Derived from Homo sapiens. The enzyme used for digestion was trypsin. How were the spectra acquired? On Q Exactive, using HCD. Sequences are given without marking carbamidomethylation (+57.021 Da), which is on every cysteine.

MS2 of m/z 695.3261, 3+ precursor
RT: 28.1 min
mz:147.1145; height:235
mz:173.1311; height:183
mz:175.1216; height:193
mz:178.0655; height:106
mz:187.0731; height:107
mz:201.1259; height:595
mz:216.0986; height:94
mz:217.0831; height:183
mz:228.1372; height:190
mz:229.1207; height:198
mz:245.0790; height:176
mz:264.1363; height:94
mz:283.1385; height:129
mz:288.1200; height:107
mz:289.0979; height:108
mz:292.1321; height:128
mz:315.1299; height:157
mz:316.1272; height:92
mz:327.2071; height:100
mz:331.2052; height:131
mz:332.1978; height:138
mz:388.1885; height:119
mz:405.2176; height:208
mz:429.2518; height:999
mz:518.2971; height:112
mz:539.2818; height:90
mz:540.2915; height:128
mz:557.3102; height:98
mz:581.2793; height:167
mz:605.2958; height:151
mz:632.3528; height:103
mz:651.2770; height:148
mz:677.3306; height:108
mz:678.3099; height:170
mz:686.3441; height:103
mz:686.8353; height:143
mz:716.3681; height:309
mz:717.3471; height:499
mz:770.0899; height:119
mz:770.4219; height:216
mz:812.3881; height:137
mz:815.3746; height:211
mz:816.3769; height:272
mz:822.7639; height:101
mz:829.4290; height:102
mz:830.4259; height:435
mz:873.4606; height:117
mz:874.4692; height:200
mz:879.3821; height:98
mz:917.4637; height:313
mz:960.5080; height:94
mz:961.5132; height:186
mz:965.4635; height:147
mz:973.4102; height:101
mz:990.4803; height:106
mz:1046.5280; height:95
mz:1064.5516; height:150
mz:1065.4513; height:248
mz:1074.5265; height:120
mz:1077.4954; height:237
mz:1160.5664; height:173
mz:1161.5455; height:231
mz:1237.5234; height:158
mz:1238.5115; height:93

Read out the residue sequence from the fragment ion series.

Precursor neutral mass is 2082.956 Da (m/z 695.3261, charge state 3+).

y-ion ladder, read starting at the C-terminus, from H2O plus a proton (19.018):
y1 147.1145: +128.0967 = K
y3 332.1978: +185.0833 = a gap that may be A + N, or G + Q (this step gives no order)
y4 429.2518: +97.0540 = P
y5 557.3102: +128.0584 = Q
y6 717.3471: +160.0369 = C(+57.02)
y7 830.4259: +113.0788 = L/I
y8 917.4637: +87.0378 = S
y9 1077.4954: +160.0317 = C(+57.02)
y10 1237.5234: +160.0280 = C(+57.02)
Subtracting the last y ion from MH+: 846.44 = a stretch of undetermined residues

b ladder, starting at 1.007 for a proton, read from the N-terminus:
b2 292.1321: +291.1248 = a gap that may be Q + Y (this step gives no order)
b3 405.2176: +113.0855 = L/I
b4 518.2971: +113.0795 = L/I
b5 632.3528: +114.0557 = N

The complement of y 1237.5234 lies 215.09 from b 632.3528: a gap that may be N + T, or Q + S (this step gives no order)

Sequence with mass gaps: <291.1248>LLN<215.09>CCSLCQP<185.0833>K. I and L are not distinguished.

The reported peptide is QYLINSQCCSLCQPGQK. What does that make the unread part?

Gap 291.1248 -> QY (291.122)
Gap 215.09 -> SQ (215.091)
Gap 185.0833 -> GQ (185.080)
Peptide mass: 2082.929 Da (calculated).

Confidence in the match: 99%
Labelled peaks:
429.2518,y4
717.3471,y6
830.4259,y7
917.4637,y8
1077.4954,y9
147.1145,y1
405.2176,b3
1237.5234,y10
332.1978,y3
540.2915,y5-NH3
292.1321,b2
388.1885,b3-NH3
518.2971,b4
632.3528,b5
829.4290,b7-H2O
557.3102,y5
264.1363,a2